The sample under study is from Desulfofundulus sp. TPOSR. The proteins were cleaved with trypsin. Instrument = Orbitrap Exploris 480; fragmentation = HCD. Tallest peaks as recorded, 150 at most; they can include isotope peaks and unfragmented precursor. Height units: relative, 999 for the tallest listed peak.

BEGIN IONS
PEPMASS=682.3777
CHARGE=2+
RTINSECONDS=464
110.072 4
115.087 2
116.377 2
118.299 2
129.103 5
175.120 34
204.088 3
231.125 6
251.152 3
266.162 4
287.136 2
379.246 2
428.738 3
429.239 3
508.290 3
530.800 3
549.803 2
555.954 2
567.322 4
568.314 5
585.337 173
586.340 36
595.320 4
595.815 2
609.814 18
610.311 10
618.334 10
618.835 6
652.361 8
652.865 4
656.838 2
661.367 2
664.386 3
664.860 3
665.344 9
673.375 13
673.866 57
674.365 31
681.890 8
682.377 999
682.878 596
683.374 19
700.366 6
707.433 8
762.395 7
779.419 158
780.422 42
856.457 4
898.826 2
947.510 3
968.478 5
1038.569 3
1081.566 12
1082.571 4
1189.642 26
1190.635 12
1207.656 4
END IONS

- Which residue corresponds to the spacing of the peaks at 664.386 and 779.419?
  That is a gap of 115.033, so it matches aspartate (D) (residue mass 115.027).

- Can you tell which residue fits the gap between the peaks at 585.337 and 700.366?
  The gap comes to 115.029. The residue that fits is aspartate (D), residue mass 115.027.

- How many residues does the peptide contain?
  Residues: 11.

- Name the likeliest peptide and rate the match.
  KHIERDPALER
Estimated probability: 99%

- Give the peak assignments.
  - immonium H, 110.072
- y1, 175.120
- int. HI, 251.152
- b2, 266.162
- y2-NH3, 287.136
- b3, 379.246
- y7²⁺, 428.738
- b4, 508.290
- b9²⁺, 530.800
- y9²⁺, 549.803
- y5-H2O, 567.322
- y5-NH3, 568.314
- y5, 585.337
- y5 isotope, 586.340
- b10²⁺, 595.320
- y10-NH3²⁺, 609.814
- y10-NH3²⁺ isotope, 610.311
- y10²⁺, 618.334
- y10²⁺ isotope, 618.835
- b5, 664.386
- precursor-H2O²⁺, 673.375
- precursor-NH3²⁺, 673.866
- precursor-NH3²⁺ isotope, 674.365
- precursor²⁺, 682.377
- precursor²⁺ isotope, 682.878
- precursor²⁺ 2nd isotope, 683.374
- y6, 700.366
- b6-NH3, 762.395
- b6, 779.419
- b6 isotope, 780.422
- b8, 947.510
- y8-NH3, 968.478
- y9-NH3, 1081.566
- y9-NH3 isotope, 1082.571
- b10, 1189.642
- b10 isotope, 1190.635

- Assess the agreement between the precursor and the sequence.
  That is an error of +3.0 ppm, since the calculated m/z is 682.3757.

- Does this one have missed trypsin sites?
  2 missed: after K1 and R5.

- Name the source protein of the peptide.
  AAA domain-containing protein (GFC01_06815, A0A6N7IPN0, Desulfofundulus thermobenzoicus), residues 326 to 336 (other genes whose proteins hold it: 1).